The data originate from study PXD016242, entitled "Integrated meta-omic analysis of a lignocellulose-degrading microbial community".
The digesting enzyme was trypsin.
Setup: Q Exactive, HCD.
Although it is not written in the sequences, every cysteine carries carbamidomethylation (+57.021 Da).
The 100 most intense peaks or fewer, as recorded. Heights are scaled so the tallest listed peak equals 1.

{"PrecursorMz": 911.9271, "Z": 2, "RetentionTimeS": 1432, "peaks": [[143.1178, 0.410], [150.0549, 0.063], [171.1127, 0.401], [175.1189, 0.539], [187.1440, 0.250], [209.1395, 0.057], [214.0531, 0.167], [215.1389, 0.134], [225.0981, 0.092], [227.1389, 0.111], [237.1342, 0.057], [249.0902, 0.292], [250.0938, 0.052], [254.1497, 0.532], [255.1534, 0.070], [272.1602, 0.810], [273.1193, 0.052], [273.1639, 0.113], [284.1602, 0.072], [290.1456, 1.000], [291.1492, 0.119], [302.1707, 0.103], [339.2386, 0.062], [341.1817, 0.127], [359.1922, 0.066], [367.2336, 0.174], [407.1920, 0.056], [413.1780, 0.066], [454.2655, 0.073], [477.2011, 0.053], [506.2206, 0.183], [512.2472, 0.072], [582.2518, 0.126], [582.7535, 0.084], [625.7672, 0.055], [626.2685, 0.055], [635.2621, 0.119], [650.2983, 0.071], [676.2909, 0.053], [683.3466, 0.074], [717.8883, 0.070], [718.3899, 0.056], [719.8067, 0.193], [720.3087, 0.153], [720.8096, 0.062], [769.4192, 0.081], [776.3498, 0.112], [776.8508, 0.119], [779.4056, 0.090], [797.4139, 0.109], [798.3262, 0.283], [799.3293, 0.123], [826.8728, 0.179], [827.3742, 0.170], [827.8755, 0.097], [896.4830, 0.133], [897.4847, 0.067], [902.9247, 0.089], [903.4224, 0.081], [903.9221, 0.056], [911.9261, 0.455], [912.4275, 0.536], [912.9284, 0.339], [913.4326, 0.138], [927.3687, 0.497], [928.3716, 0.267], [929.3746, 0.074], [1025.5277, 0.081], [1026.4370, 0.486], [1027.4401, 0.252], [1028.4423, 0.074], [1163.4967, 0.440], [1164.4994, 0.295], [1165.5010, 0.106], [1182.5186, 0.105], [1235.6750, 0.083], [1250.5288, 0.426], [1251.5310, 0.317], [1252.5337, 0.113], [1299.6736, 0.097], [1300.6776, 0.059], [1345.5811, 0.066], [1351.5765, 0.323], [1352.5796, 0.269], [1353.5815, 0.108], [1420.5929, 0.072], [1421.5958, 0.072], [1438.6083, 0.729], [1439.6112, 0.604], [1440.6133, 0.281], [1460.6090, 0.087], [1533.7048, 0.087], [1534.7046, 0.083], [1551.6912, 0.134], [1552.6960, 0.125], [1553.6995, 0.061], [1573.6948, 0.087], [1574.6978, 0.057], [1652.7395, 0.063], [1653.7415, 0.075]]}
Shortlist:
1. GITISTSHVEYETDN(+0.98)R: confident
PTMs: deamidation on N15; Molecular formula: C76H119N21O31; Calculated monoisotopic mass: 1821.8381 Da; Error: +0.9 ppm; Backbone bonds with an ion: 13 of 15
Assigned peaks:
* 290.1456 = y2
* 272.1602 = b3
* 1438.6083 = y12
* 1439.6112 = y12 isotope
* 175.1189 = y1
* 912.4275 = precursor 2+ isotope
* 254.1497 = b3-H2O
* 927.3687 = y7
* 1026.4370 = y8
* 911.9261 = precursor 2+
* 1163.4967 = y9
* 1250.5288 = y10
* 143.1178 = a2
* 171.1127 = b2
* 912.9284 = precursor 2+ 2nd isotope
* 1351.5765 = y11
* 1251.5310 = y10 isotope
* 1164.4994 = y9 isotope
* 798.3262 = y6
* 1440.6133 = y12 2nd isotope
* 1352.5796 = y11 isotope
* 928.3716 = y7 isotope
* 1027.4401 = y8 isotope
* 187.1440 = int(IT-CO)
* 719.8067 = y12 2+
* 506.2206 = y4
* 826.8728 = y14 2+
* 367.2336 = b4-H2O
* 827.3742 = y14 2+ isotope
* 720.3087 = y12 2+ isotope
* 913.4326 = precursor 2+ 3rd isotope
* 215.1389 = int(IT)
* 1551.6912 = y13
* 896.4830 = b9
* 582.2518 = y9 2+
* 1552.6960 = y13 isotope
* 799.3293 = y6 isotope
* 776.8508 = y13 2+ isotope
* 635.2621 = y5
* 291.1492 = y2 isotope
* 273.1639 = b3 isotope
* 1252.5337 = y10 2nd isotope
* 776.3498 = y13 2+
* 797.4139 = b8
* 1353.5815 = y11 2nd isotope
* 1165.5010 = y9 2nd isotope
* 302.1707 = int(TIS)
* 827.8755 = y14 2+ 2nd isotope
* 225.0981 = int(SH)
* 779.4056 = b8-H2O
* 902.9247 = precursor-H2O 2+
* 1533.7048 = b14
* 582.7535 = y9 2+ isotope
* 1534.7046 = b14 isotope
* 769.4192 = a8
* 903.4224 = precursor-H2O 2+ isotope
* 1025.5277 = b10
* 1653.7415 = y14 isotope
* 929.3746 = y7 2nd isotope
* 1028.4423 = y8 2nd isotope
* 454.2655 = b5-H2O
* 1421.5958 = y12-H2O isotope
* 1420.5929 = y12-H2O
* 284.1602 = int(TIS-H2O)
* 255.1534 = b3-H2O isotope
* 897.4847 = b9 isotope
* 413.1780 = int(STSH)
* 1652.7395 = y14
* 720.8096 = y12 2+ 2nd isotope
* 1553.6995 = y13 2nd isotope
* 237.1342 = int(HV)
* 209.1395 = int(HV-CO)
* 903.9221 = precursor-H2O 2+ 2nd isotope
* 625.7672 = y10 2+
* 626.2685 = y10 2+ isotope
* 676.2909 = y11 2+
* 273.1193 = y2-NH3